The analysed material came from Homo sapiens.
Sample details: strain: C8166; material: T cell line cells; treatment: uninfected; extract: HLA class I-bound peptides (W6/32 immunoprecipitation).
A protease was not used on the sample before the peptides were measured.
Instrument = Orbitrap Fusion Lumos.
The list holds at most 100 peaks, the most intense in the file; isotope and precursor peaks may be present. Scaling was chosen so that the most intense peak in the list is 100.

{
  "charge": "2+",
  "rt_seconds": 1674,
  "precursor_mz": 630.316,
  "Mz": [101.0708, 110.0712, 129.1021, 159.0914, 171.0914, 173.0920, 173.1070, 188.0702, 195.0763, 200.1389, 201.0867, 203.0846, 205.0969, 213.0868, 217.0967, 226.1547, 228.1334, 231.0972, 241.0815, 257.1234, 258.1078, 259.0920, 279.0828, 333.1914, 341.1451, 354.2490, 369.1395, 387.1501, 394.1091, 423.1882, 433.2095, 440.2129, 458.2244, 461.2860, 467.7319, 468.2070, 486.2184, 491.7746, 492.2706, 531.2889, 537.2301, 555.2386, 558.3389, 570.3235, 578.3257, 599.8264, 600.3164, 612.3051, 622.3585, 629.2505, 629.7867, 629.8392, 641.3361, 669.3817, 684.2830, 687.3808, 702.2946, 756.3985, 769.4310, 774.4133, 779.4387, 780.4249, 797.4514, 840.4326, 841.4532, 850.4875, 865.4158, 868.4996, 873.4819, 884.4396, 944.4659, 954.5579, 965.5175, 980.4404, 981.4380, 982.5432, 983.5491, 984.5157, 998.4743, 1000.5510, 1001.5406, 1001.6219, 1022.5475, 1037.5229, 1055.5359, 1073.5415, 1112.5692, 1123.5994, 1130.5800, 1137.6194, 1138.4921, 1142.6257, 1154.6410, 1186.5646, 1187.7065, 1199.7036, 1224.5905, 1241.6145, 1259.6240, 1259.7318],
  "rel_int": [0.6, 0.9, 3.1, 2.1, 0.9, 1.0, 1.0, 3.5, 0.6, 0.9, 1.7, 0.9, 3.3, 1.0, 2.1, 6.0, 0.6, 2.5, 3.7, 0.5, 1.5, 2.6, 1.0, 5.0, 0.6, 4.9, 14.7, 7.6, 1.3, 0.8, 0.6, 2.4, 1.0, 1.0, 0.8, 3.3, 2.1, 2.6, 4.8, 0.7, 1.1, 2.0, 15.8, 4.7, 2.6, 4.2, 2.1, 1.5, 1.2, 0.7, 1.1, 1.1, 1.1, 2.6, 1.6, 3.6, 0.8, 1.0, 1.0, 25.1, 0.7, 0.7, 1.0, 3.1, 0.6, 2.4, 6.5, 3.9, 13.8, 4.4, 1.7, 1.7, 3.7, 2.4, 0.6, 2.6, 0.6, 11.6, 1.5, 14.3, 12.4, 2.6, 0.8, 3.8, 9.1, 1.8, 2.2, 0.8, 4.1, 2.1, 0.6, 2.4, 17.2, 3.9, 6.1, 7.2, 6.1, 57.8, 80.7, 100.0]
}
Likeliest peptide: EEQVSEPKKW
Estimated probability: 99%
PTMs: none
Calculated monoisotopic mass: 1258.6194 Da
Backbone bonds with an ion: 9 of 9
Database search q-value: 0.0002
Protein: PHD finger protein 14 (PHF14, O94880)
Position in protein: 174-183
Precursor neutral mass: 1258.617 Da
Residues whose order the peaks leave open: none
Peaks accounted for: 101.07 (imm. Q), 159.09 (imm. W), 205.10 (y1), 231.10 (a2), 241.08 (b2-H2O), 259.09 (b2), 333.19 (y2), 354.25 (internal PKK), 369.14 (b3-H2O), 387.15 (b3), 458.22 (a4), 461.29 (y3), 468.21 (b4-H2O), 486.22 (b4), 492.27 (y8-H2O^2+), 555.24 (b5-H2O), 558.34 (y4), 684.28 (b6-H2O), 687.38 (y5), 702.29 (b6), 756.40 (y6-H2O), 774.41 (y6), 873.48 (y7), 984.52 (y8-NH3), 1001.54 (y8), 1037.52 (b9-H2O), 1055.54 (b9), 1112.57 (y9-H2O), 1130.58 (y9), 1259.62 (parent)